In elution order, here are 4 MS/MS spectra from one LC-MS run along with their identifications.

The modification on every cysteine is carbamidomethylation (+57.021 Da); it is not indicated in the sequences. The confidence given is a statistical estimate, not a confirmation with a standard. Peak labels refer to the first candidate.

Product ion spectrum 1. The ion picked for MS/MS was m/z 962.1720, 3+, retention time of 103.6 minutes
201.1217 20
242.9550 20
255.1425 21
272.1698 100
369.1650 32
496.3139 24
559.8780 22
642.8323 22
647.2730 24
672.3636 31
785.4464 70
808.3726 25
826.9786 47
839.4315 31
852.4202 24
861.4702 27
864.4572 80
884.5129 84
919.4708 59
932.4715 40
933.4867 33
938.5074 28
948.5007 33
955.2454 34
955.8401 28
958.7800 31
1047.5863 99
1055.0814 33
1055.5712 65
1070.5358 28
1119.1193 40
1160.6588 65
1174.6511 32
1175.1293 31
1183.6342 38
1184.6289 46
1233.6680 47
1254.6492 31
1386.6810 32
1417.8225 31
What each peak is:
| m/z | ion |
|---|---|
| 201.1217 | internal IS |
| 255.1425 | y2-NH3 |
| 272.1698 | y2 |
| 647.2730 | b6 |
| 672.3636 | y6 |
| 785.4464 | y7 |
| 826.9786 | y14^2 |
| 884.5129 | y8 |
| 1047.5863 | y9 |
| 1055.0814 | y18^2 |
| 1119.1193 | y19^2 |
| 1160.6588 | y10 |
| 1233.6680 | y21^2 |
Interpretation: IGSCTQQDVELHVQKIYVISLAEPR picked at isotope +1
Match probability: 85%
Explained intensity: 42%
Cleavages seen: 10 of 24
Protein match: Aspartate--tRNA ligase, cytoplasmic (Dars1, Q922B2)

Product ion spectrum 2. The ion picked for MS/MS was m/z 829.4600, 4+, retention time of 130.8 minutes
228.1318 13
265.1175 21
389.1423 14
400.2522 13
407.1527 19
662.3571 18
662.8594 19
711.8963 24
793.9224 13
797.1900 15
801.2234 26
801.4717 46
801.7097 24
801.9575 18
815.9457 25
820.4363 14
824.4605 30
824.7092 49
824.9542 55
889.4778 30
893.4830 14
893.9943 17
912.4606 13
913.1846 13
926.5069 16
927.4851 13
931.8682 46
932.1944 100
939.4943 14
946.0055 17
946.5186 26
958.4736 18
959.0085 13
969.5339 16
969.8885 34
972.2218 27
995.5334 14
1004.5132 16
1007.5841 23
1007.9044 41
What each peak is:
| m/z | ion |
|---|---|
| 265.1175 | a2 |
| 389.1423 | b3-H2O |
| 407.1527 | b3 |
| 662.3571 | b11^2 |
| 662.8594 | b11^2+i |
| 711.8963 | b12^2 |
| 815.9457 | y14^2 |
| 824.4605 | prec-H2O^4 |
| 824.7092 | prec-NH3^4 |
| 824.9542 | prec-NH3^4+i |
| 889.4778 | y15^2 |
| 931.8682 | y24^3 |
| 932.1944 | y24^3+i |
| 946.0055 | y16^2 |
| 1007.5841 | y26^3 |
Interpretation: EYNIGVLRHLQVIFGHLAASRLQYYVPR picked at isotope +2
Match probability: 85%
Explained intensity: 50%
Cleavages seen: 7 of 27
Protein match: Ubiquitin carboxyl-terminal hydrolase 9X (Usp9x, P70398)

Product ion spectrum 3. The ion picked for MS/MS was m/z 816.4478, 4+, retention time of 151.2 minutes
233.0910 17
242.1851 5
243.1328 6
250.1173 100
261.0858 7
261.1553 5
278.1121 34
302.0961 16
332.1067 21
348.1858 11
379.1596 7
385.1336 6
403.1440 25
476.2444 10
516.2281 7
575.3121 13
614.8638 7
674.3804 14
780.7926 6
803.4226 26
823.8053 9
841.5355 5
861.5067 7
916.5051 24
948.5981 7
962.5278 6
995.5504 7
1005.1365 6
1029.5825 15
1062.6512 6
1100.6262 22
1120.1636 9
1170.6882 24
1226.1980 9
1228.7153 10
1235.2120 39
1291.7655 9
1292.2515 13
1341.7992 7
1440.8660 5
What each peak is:
| m/z | ion |
|---|---|
| 242.1851 | internal IK |
| 243.1328 | internal IE |
| 250.1173 | a2 |
| 261.0858 | b2-NH3 |
| 261.1553 | y3 |
| 278.1121 | b2 |
| 302.0961 | internal DDA |
| 332.1067 | internal TDD |
| 348.1858 | y4 |
| 379.1596 | b3 |
| 403.1440 | internal TDDA |
| 476.2444 | y5 |
| 575.3121 | y6 |
| 614.8638 | y12^2 |
| 674.3804 | y7 |
| 780.7926 | y22^3 |
| 803.4226 | y8 |
| 823.8053 | y23^3 |
| 841.5355 | y16^2 |
| 861.5067 | y24^3 |
| 916.5051 | y9 |
| 948.5981 | y18^2 |
| 995.5504 | y28^3 |
| 1005.1365 | y19^2 |
| 1029.5825 | y10 |
| 1062.6512 | y20^2 |
| 1100.6262 | y11 |
| 1120.1636 | y21^2 |
| 1170.6882 | y22^2 |
| 1226.1980 | y23-H2O^2 |
| 1228.7153 | y12 |
| 1235.2120 | y23^2 |
| 1341.7992 | y13 |
| 1440.8660 | y14 |
Interpretation: NYTDDAIETDDLTIKLVIKALLEVVQSGGK picked at isotope +1
Match probability: 99%
Explained intensity: 90%
Cleavages seen: 22 of 29
Protein match: Proteasome subunit alpha type-7 (Psma7, Q9Z2U0)

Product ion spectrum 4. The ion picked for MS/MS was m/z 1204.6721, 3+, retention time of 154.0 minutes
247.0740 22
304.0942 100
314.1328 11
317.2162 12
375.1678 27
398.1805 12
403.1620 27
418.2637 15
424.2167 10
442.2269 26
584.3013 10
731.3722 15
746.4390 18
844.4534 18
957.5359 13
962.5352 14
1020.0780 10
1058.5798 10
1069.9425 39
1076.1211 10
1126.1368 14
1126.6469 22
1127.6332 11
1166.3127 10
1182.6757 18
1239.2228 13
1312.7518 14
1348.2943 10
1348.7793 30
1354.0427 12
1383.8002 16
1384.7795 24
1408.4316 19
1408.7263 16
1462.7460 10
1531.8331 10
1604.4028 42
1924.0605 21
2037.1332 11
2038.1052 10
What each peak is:
| m/z | ion |
|---|---|
| 247.0740 | b2 |
| 304.0942 | b3 |
| 314.1328 | internal PDT |
| 317.2162 | y3 |
| 375.1678 | a4 |
| 403.1620 | b4 |
| 418.2637 | y4 |
| 442.2269 | internal PDTK |
| 584.3013 | internal PDTKAA |
| 746.4390 | y14^2 |
| 962.5352 | y18^2 |
| 1126.1368 | y21^2 |
| 1126.6469 | y21^2+i |
| 1182.6757 | y22^2 |
| 1239.2228 | y23^2 |
| 1312.7518 | y24^2 |
| 1348.2943 | y25^2 |
| 1383.8002 | y26^2 |
| 1604.4028 | y30^2 |
| 1924.0605 | y18 |
| 2037.1332 | y19 |
Interpretation: DMGVPDTKAAFLLTILGFIDIFARPTAGFITGLK picked at isotope +2
Match probability: 90%
Explained intensity: 62%
Cleavages seen: 14 of 33
Protein match: Monocarboxylate transporter 4 (Slc16a3, P57787)

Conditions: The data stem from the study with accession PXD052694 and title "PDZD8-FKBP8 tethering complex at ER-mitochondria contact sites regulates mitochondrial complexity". The sample comes from Mus musculus. The sample: strain: Neuro2a; material: cells; genotype: Pdzd8-V5-TurboID knock-in; treatment: biotin; dose: 50 µM; time: 30 min; medium: DMEM complete; extract: streptavidin-enriched biotinylated peptides. The protease here was trypsin. Measured on Q Exactive.